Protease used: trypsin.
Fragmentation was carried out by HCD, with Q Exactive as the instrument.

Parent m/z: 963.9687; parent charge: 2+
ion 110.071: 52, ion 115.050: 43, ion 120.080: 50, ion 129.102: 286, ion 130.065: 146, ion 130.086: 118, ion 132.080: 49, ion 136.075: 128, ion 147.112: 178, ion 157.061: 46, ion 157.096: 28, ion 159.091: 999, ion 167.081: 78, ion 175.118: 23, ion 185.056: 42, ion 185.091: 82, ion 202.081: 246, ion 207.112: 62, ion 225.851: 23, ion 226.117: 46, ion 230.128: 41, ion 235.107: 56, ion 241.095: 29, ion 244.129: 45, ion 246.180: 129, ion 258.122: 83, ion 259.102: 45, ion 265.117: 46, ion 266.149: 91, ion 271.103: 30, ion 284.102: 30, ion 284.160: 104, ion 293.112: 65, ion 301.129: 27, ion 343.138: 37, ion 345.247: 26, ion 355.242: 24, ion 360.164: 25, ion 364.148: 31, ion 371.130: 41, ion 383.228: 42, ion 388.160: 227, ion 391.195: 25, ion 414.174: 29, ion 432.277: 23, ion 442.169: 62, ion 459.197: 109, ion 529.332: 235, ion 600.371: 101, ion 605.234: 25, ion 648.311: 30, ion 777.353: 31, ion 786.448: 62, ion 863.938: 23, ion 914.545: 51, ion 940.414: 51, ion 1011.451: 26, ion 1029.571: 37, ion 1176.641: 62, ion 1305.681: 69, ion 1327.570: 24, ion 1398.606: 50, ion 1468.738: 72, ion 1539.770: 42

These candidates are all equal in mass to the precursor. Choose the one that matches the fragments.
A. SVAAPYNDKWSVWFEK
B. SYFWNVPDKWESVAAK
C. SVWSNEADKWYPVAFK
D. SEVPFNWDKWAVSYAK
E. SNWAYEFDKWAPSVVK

Answer: E (SNWAYEFDKWAPSVVK).

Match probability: 99%
Marked peaks: 147.112 (y1) | 246.180 (y2) | 345.247 (y3) | 432.277 (y4) | 529.332 (y5) | 600.371 (y6) | 786.448 (y7) | 914.545 (y8) | 1029.571 (y9) | 1176.641 (y10) | 1305.681 (y11) | 1468.738 (y12) | 1539.770 (y13) | 202.081 (b2) | 388.160 (b3) | 459.197 (b4) | 1327.570 (b10) | 1398.606 (b11) | 129.102 (y1-H2O) | 130.086 (y1-NH3) | 185.056 (b2-NH3) | 371.130 (b3-NH3) | 442.169 (b4-NH3) | 605.234 (b5-NH3) | 360.164 (a3) | 157.096 (internal-PS-CO) | 167.081 (internal-PS-H2O) | 185.091 (internal-PS) | 207.112 (internal-AY-CO) | 230.128 (internal-WA-CO) | 235.107 (internal-AY) | 244.129 (internal-DK) | 258.122 (internal-WA) | 265.117 (internal-YE-CO) | 266.149 (internal-PSV-H2O) | 284.160 (internal-PSV) | 293.112 (internal-YE) | 301.129 (internal-NW) | 364.148 (internal-AYE) | 383.228 (internal-PSVV) | 391.195 (internal-FDK) | 120.080 (F immonium) | 136.075 (Y immonium) | 159.091 (W immonium)